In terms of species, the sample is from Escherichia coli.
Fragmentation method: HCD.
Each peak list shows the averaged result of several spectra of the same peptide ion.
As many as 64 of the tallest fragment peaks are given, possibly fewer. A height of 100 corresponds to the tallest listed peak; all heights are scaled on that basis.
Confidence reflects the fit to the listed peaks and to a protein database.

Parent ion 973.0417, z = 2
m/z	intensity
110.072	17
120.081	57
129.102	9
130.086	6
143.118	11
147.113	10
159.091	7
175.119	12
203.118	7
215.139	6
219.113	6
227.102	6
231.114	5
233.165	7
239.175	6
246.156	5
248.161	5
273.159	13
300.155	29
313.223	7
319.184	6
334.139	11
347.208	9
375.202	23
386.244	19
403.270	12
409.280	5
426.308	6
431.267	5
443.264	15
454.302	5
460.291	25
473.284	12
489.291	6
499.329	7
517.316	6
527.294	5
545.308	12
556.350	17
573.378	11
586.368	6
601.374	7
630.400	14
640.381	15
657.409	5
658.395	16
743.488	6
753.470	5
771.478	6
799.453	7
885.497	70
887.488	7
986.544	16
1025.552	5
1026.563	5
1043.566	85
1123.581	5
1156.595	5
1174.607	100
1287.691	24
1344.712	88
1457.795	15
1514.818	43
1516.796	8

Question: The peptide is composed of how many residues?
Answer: 19 amino acid residues.

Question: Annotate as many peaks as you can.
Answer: y1 +R at 175.119; y2 +A at 246.156; y4 +NL at 473.284; y5 +I at 586.368; y6 +A at 657.409; y8 +PM at 885.497; y9 +T at 986.544; y10 +G at 1043.566; y11 +M at 1174.607; y12 +I at 1287.691; y13 +G at 1344.712; y14 +L at 1457.795; y15 +G at 1514.818; b4 at 431.267; b6 +GL at 601.374; b7 +G at 658.395; b8 +I at 771.478; y10-H2O at 1025.552; y11-H2O at 1156.595; b7-H2O at 640.381; b8-H2O at 753.470; a2 at 143.118; a4 at 403.270; a6 at 573.378; a7 at 630.400; a8 at 743.488; GFIG internal at 375.202; imm(F) at 120.081; y10-H2O isotope at 1026.563

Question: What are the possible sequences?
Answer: LGFIGLGIMGTPMAINLAR
Estimated probability: 0.99

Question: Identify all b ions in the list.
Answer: b4, b6, b7 and b8.

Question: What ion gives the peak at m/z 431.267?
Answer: m/z 431.267 is identified as b4, representing the first 4 residues (LGFI), charge 1+.

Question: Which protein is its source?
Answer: 2-hydroxy-3-oxopropionate reductase (glxR, P77161), residues 3 to 21.